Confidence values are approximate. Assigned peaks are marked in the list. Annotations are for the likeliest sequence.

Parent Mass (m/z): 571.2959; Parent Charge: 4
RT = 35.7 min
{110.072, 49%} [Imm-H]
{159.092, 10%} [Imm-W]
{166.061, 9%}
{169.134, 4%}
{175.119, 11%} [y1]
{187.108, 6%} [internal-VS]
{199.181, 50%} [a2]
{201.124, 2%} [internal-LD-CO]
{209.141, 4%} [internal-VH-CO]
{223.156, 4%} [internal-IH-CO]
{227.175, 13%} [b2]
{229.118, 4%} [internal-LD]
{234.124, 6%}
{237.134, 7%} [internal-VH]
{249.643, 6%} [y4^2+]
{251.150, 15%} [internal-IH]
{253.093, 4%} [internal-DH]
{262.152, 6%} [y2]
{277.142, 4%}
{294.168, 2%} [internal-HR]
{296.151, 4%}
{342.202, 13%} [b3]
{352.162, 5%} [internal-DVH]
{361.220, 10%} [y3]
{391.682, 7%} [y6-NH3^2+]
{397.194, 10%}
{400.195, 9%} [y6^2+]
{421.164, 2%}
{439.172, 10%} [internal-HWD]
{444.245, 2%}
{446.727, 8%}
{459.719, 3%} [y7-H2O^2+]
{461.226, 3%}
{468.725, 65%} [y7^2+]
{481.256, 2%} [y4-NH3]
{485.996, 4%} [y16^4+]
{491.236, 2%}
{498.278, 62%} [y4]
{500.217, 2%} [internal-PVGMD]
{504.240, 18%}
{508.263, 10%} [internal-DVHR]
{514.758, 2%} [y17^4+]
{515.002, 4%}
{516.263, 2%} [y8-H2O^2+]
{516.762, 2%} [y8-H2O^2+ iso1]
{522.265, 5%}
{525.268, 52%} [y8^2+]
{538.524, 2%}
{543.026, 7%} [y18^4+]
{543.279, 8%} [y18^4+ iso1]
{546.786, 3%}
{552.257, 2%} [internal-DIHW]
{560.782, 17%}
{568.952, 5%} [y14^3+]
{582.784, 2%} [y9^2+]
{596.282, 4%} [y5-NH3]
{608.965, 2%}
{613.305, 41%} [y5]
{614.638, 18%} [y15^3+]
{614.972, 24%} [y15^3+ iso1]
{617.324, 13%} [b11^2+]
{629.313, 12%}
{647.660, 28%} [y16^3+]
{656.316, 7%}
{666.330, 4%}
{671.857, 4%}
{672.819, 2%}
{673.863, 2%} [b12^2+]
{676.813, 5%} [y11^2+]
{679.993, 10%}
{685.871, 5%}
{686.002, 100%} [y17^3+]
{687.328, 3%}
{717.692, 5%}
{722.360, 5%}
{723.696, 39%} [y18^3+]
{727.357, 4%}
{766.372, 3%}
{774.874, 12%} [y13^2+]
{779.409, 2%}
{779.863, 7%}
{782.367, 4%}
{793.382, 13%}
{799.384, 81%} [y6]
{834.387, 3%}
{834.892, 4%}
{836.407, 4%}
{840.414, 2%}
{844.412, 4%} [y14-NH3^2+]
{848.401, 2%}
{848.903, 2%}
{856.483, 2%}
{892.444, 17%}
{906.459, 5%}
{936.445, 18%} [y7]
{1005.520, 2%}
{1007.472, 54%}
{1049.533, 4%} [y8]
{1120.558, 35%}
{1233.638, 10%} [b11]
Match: LLDVHRPVGMDIHWDHVSR (0.99)
PTMs: none | Calculated mass: 2281.1538 Da | Mass error: +0.3 ppm | Share of listed intensity explained: 73% | Backbone bonds with an ion: 16 of 18 | Source protein: Carbohydrate sulfotransferase 8 (CHST8, Q9H2A9) | Location: 315-333 | Taxon: Homo sapiens

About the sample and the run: Species: Homo sapiens. Fragmentation type: HCD.